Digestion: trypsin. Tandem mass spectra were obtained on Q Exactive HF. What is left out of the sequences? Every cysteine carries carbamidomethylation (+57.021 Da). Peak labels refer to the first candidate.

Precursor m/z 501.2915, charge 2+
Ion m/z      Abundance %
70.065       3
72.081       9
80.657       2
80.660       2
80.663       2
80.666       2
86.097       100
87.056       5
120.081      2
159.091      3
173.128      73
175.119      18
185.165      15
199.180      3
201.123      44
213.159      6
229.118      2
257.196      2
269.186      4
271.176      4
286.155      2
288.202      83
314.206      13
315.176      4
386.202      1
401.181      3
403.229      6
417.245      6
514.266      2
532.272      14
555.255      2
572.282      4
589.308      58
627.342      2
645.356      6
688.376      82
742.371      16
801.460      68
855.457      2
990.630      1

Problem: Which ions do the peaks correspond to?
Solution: 175.12 [y1 +R] | 288.20 [y2 +L] | 403.23 [y3 +D] | 589.31 [y4 +W] | 688.38 [y5 +V] | 801.46 [y6 +I] | 201.12 [b2 +SL] | 314.21 [b3 +I] | 271.18 [y2-17] | 386.20 [y3-17] | 572.28 [y4-17] | 286.16 [y4-18(2+)] | 173.13 [a2] | 185.17 [IV-28 internal] | 213.16 [IV internal] | 229.12 [DL internal] | 401.18 [VWD internal] | 514.27 [IVWD internal] | 72.08 [imm(V)] | 86.10 [imm(L/I)] | 159.09 [imm(W)]

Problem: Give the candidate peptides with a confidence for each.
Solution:
1) SLIVWDLR	almost certain
Probably mixed in: VRELEDLLDLER, 3+, precursor 500.61. Ions: 417.25 [y3] | 532.27 [y4] | 627.34 [b5] | 645.36 [y5] | 742.37 [b6] | 855.46 [b7]